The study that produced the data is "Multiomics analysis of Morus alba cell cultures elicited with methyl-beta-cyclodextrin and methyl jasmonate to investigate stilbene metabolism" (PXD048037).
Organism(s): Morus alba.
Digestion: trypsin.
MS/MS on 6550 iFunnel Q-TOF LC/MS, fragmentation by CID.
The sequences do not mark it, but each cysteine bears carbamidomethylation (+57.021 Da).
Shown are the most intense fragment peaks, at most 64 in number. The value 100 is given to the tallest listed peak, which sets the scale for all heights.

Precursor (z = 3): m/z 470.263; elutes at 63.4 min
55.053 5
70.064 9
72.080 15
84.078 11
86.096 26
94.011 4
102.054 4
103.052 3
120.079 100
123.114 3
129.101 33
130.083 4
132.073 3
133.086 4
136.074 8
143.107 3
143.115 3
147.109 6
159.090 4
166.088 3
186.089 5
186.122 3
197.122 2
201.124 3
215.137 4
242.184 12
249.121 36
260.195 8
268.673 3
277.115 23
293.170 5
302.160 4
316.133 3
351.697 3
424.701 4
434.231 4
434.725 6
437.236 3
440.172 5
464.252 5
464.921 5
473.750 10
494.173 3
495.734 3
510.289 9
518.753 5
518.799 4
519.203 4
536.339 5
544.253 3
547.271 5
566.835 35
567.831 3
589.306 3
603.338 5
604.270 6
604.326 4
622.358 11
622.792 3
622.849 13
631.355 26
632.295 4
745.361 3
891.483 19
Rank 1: FELKPEEYILK
Chance of being right: 99%
Elemental formula: C68H105N13O19
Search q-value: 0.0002
Measured neutral mass: 1407.767 Da
Residues whose order the peaks leave open: P5-E7
Peaks accounted for:
55.053 5 none
70.064 9 immonium P
72.080 15 none
84.078 11 none
86.096 26 immonium L/I
94.011 4 none
102.054 4 immonium E
103.052 3 none
120.079 100 immonium F
123.114 3 none
129.101 33 y1-H2O
130.083 4 y1-NH3
132.073 3 none
133.086 4 none
136.074 8 immonium Y
143.107 3 none
143.115 3 none
147.109 6 y1
159.090 4 none
166.088 3 none
186.089 5 none
186.122 3 none
197.122 2 none
201.124 3 none
215.137 4 none
242.184 12 y2-H2O
249.121 36 a2
260.195 8 y2
268.673 3 y4^2+
277.115 23 b2
293.170 5 none
302.160 4 none
316.133 3 none
351.697 3 none
424.701 4 none
434.231 4 none
434.725 6 none
437.236 3 y7-H2O^2+
440.172 5 none
464.252 5 parent-H2O^3+
464.921 5 none
473.750 10 none
494.173 3 none
495.734 3 none
510.289 9 y8^2+
518.753 5 b8^2+
518.799 4 none
519.203 4 int(PEEY)
536.339 5 y4
544.253 3 none
547.271 5 none
566.835 35 y9^2+
567.831 3 none
589.306 3 none
603.338 5 none
604.270 6 none
604.326 4 none
622.358 11 y10-H2O^2+
622.792 3 none
622.849 13 y10-NH3^2+
631.355 26 y10^2+
632.295 4 none
745.361 3 none
891.483 19 y7